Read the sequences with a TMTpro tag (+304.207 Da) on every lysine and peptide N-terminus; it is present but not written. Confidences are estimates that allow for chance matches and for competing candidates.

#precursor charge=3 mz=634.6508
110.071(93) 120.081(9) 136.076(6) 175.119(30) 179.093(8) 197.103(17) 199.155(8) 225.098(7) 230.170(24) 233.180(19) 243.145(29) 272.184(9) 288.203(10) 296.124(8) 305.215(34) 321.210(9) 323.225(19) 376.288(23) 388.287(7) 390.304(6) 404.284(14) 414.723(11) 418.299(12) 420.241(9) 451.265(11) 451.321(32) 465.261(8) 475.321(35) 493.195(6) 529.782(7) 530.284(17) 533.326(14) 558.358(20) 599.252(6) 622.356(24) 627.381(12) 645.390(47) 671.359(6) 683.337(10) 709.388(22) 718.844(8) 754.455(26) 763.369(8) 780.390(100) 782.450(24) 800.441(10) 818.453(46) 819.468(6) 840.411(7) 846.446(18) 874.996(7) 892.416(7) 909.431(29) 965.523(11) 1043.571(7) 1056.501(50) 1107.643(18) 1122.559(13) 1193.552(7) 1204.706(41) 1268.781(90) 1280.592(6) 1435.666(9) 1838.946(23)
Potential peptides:
1) VAM(ox)SHFEP(ox)SEYIR (0.40)
2) something unlisted (0.60)
Fragment ions:
y6	780.39
imm. H	110.07
y8	1056.50
b4-CH4SO	645.39
a5	818.45
b2	475.32
cleaved tag	305.22
y1	175.12
y7	909.43
b3	622.36
b5-CH4SO	782.45
a1	376.29
b4	709.39
b3-CH4SO	558.36
b5	846.45
int. SH-CO	197.10
b1	404.28
b7	1122.56
y3	451.27
b5-H2O++	414.72
y2	288.20
imm. F	120.08
y6-NH3	763.37
int. SH	225.10
y9	1193.55
imm. Y	136.08
int. P(ox)SEY	493.20
y10	1280.59

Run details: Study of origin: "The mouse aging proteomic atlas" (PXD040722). Taxonomy: Mus musculus. Recorded for this sample: strain: C57BL/6J; genotype: wild type; mixed in run: ages 6, 15, 24 and 30 months. The protease used was trypsin. MS instrument: Orbitrap Fusion Lumos.